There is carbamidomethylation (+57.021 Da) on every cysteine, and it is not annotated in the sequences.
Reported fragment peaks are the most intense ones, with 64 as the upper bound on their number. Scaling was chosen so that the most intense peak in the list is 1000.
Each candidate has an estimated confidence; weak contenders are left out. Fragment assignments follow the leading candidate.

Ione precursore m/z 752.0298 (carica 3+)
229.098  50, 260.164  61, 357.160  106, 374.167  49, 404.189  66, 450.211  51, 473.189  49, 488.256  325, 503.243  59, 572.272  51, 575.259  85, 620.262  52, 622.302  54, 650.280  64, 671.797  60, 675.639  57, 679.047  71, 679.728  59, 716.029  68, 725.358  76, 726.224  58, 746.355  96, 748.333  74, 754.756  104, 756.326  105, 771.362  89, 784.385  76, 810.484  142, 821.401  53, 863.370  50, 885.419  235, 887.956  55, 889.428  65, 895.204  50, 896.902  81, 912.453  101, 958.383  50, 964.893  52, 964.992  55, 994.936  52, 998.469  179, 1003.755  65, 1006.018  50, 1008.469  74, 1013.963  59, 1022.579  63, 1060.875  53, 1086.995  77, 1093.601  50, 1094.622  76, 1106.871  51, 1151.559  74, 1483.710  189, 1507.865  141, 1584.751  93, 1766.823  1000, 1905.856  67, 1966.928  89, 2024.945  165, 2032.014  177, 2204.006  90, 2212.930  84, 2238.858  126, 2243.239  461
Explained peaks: y2 = 260.164 | y4 = 488.256 | y7 = 771.362 | y14 = 1584.751 | b9 = 912.453 | b14 = 1483.710 | b17 = 1766.823 | precursor-NH3+++ = 746.355 | internal PMQ = 357.160
Shortlist:
* YPPGGTPLEVNKDDPGEPMQL: 90%
Monoisotopic mass: 2253.0623 Da
Mass error: +2.3 ppm
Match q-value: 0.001
Protein: Isoform Polluks of Mitochondrial sheath formation-associated protein (Misfa, Q8C5Y2-2)
Observed mass: 2253.068 Da

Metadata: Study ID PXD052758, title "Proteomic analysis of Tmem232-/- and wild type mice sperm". This one is from Mus musculus. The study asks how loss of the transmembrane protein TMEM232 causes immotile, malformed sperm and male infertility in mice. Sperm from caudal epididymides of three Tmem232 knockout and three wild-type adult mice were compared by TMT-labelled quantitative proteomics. Conditions of this sample: material: sperm from caudal epididymis; time: 8 weeks old; multiplexed genotypes: Tmem232 knockout and wild type. Cleavage enzyme: trypsin. Instrument: timsTOF Pro. The software merged each recognised isotope cluster into one peak at charge 1.